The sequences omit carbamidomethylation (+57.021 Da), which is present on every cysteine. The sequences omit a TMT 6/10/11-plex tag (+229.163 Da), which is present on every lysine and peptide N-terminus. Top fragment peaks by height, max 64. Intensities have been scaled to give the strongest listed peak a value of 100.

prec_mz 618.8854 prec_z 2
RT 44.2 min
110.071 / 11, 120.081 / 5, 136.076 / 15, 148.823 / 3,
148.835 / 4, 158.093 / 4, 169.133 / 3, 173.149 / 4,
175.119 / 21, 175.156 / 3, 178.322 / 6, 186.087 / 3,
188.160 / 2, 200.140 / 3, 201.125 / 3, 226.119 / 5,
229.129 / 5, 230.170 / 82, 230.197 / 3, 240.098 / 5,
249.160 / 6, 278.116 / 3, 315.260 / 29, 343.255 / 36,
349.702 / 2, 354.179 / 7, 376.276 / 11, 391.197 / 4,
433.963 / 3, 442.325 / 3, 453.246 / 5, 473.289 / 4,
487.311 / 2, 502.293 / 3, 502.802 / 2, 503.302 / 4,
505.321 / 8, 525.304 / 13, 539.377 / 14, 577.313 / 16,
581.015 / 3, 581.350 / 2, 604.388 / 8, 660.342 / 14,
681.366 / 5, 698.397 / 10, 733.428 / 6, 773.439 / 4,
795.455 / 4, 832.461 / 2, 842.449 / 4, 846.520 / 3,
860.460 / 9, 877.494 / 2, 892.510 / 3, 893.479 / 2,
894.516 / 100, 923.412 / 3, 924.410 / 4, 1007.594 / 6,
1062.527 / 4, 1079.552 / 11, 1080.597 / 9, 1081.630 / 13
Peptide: IPVPQQVAR (confidence 0.95)
PTMs: only the fixed ones
Chemical formula: C53[13C]4H98N15[15N]O14
Calculated monoisotopic mass: 1235.7553 Da
Precursor mass error: +0.8 ppm
Share of listed intensity explained: 54%
Bond coverage: 4 of 8
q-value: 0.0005
From protein: Leucine--tRNA ligase, mitochondrial (LARS2, Q15031)
Organism: Homo sapiens
Marked peaks:
110.071 / 11 "unassigned", 120.081 / 5 "unassigned", 136.076 / 15 "unassigned", 148.823 / 3 "unassigned",
148.835 / 4 "unassigned", 158.093 / 4 "y1-NH3", 169.133 / 3 "unassigned", 173.149 / 4 "unassigned",
175.119 / 21 "y1", 175.156 / 3 "unassigned", 178.322 / 6 "unassigned", 186.087 / 3 "unassigned",
188.160 / 2 "unassigned", 200.140 / 3 "unassigned", 201.125 / 3 "unassigned", 226.119 / 5 "unassigned",
229.129 / 5 "y2-NH3", 230.170 / 82 "intact tag", 230.197 / 3 "unassigned", 240.098 / 5 "unassigned",
249.160 / 6 "unassigned", 278.116 / 3 "unassigned", 315.260 / 29 "a1", 343.255 / 36 "b1",
349.702 / 2 "y6++", 354.179 / 7 "int PQQ", 376.276 / 11 "unassigned", 391.197 / 4 "unassigned",
433.963 / 3 "unassigned", 442.325 / 3 "unassigned", 453.246 / 5 "int VPQQ", 473.289 / 4 "y4",
487.311 / 2 "unassigned", 502.293 / 3 "unassigned", 502.802 / 2 "unassigned", 503.302 / 4 "unassigned",
505.321 / 8 "unassigned", 525.304 / 13 "unassigned", 539.377 / 14 "b3", 577.313 / 16 "unassigned",
581.015 / 3 "unassigned", 581.350 / 2 "unassigned", 604.388 / 8 "unassigned", 660.342 / 14 "unassigned",
681.366 / 5 "y6-NH3", 698.397 / 10 "y6", 733.428 / 6 "unassigned", 773.439 / 4 "unassigned",
795.455 / 4 "unassigned", 832.461 / 2 "unassigned", 842.449 / 4 "unassigned", 846.520 / 3 "unassigned",
860.460 / 9 "unassigned", 877.494 / 2 "y8-NH3", 892.510 / 3 "unassigned", 893.479 / 2 "unassigned",
894.516 / 100 "y8", 923.412 / 3 "unassigned", 924.410 / 4 "unassigned", 1007.594 / 6 "unassigned",
1062.527 / 4 "unassigned", 1079.552 / 11 "unassigned", 1080.597 / 9 "unassigned", 1081.630 / 13 "unassigned"

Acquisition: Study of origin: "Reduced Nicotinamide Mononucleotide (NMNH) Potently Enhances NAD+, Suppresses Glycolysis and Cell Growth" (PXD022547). Source species: Homo sapiens. Sample details: material: cultured cells. The protein sample was treated with trypsin for digestion. The instrument was Orbitrap Fusion Lumos, and the fragmentation method was HCD.